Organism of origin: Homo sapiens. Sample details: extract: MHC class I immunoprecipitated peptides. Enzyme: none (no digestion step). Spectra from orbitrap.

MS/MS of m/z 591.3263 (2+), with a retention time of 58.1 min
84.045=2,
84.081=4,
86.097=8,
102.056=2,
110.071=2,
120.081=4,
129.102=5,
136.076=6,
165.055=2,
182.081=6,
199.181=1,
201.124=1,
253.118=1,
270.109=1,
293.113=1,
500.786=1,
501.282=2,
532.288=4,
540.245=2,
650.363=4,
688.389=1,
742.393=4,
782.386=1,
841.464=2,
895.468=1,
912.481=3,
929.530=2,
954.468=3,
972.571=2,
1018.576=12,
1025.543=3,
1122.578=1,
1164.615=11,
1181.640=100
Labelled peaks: {"182.081": "y1+", "253.118": "y2+", "650.363": "y6+", "1025.543": "y9+", "532.288": "b4+", "688.389": "b5+", "929.530": "b8+", "500.786": "b9++", "742.393": "b6-NH3+", "841.464": "b7-NH3+", "1181.640": "precursor+", "86.097": "imm. L/I", "120.081": "imm. F", "136.076": "imm. Y"}
Top candidate: RIFDRAVAAY
Confidence in the match: 99%
Modified residues: none; Chemical formula: C54H84N16O14; Calculated monoisotopic mass: 1180.6353 Da; Mass error: +2.3 ppm; Share of listed intensity explained: 70%; Bonds covered: 5 of 9; Species: Homo sapiens